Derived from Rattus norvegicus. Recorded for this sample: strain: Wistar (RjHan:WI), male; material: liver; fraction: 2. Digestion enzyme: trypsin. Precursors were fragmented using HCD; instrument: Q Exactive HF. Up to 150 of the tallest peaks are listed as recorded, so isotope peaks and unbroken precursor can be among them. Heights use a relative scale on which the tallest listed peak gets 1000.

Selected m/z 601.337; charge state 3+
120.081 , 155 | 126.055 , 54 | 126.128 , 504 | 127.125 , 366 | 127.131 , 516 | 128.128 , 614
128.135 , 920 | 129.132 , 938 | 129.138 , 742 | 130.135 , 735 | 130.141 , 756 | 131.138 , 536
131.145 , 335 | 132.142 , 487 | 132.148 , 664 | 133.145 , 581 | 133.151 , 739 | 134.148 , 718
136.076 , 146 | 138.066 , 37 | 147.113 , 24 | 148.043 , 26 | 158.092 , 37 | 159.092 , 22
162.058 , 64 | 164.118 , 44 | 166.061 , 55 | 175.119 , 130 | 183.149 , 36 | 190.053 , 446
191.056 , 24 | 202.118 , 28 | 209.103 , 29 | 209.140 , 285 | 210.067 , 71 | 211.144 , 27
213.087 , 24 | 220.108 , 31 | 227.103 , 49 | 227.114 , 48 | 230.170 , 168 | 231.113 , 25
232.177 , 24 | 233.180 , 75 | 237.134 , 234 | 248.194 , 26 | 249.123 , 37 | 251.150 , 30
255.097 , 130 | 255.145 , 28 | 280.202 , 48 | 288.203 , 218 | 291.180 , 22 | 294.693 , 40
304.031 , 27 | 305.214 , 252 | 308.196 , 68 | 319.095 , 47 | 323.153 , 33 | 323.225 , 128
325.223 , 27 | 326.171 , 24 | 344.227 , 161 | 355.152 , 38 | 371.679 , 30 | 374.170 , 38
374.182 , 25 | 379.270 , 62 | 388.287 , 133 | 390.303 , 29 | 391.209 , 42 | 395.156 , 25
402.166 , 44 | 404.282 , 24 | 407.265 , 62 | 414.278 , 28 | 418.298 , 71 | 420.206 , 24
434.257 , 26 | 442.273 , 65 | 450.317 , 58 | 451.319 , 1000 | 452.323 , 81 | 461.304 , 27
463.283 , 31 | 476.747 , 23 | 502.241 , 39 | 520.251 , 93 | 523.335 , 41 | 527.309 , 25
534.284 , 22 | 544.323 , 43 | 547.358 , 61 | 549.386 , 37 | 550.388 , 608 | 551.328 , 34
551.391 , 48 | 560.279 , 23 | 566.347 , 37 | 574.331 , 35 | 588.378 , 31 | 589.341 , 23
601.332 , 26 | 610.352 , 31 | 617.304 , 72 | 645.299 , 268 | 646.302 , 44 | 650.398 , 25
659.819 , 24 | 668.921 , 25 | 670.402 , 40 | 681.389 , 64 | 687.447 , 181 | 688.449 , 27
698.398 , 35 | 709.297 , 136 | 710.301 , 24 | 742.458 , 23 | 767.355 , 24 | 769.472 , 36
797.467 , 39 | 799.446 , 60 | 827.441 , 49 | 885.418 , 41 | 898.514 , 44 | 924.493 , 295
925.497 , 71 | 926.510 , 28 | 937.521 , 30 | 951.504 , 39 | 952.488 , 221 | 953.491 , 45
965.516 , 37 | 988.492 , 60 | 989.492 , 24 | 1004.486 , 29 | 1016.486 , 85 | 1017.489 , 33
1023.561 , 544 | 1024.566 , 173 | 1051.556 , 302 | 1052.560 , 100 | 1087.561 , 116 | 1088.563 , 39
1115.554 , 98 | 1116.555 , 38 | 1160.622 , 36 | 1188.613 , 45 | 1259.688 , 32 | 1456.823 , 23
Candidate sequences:
1. (+42.01)-M(+15.99)EFSRPPLVHVK(+304.21): 0.99
Modifications: acetylation on the N-terminus, oxidation on M1 and a TMTpro tag on K12 | Calculated monoisotopic mass: 1800.9881 Da | Explained intensity: 74% | Bonds covered: 8 of 11 | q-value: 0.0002 | Protein match: Sulfotransferase 1A1 (Sult1a1, P17988) | Measured neutral mass: 1800.989 Da
Interpreted peaks: y1+ = 451.319, y2+ = 550.388, y3+ = 687.447, y3++ = 344.227, y7++ = 547.358, y9++ = 668.921, y10++ = 742.458, b1+ = 190.053, b2+ = 319.095, b5+ = 709.297, b5++ = 355.152, b8+ = 1016.486, b9+ = 1115.554, b2-CH4SO+ = 255.097, b3-CH4SO+ = 402.166, b5-CH4SO+ = 645.299, b8-CH4SO+ = 952.488, b9-CH4SO+ = 1051.556, b10-CH4SO+ = 1188.613, a1+ = 162.058, a8+ = 988.492, a9+ = 1087.561, p+++ = 601.332, internal-PPL = 308.196, internal-FSR = 391.209, internal-PPLV = 407.265, internal-EFSR = 520.251, internal-PPLVH = 544.323, immonium F = 120.081, tag ion = 305.214, tag reporter = 126.128, tag reporter = 127.125, tag reporter = 127.131, tag reporter = 128.128, tag reporter = 128.135, tag reporter = 129.132, tag reporter = 129.138, tag reporter = 130.135, tag reporter = 130.141, tag reporter = 131.138, tag reporter = 131.145, tag reporter = 132.142, tag reporter = 132.148, tag reporter = 133.145, tag reporter = 133.151, tag reporter = 134.148, b1+ 13C = 191.056, y1+ 13C = 452.323, y2+ 13C = 551.391, b5-CH4SO+ 13C = 646.302, y3+ 13C = 688.449, b5+ 13C = 710.301, b8-CH4SO+ 13C = 953.491, a8+ 13C = 989.492, b8+ 13C = 1017.489, b9-CH4SO+ 13C = 1052.560, a9+ 13C = 1088.563, b9+ 13C = 1116.555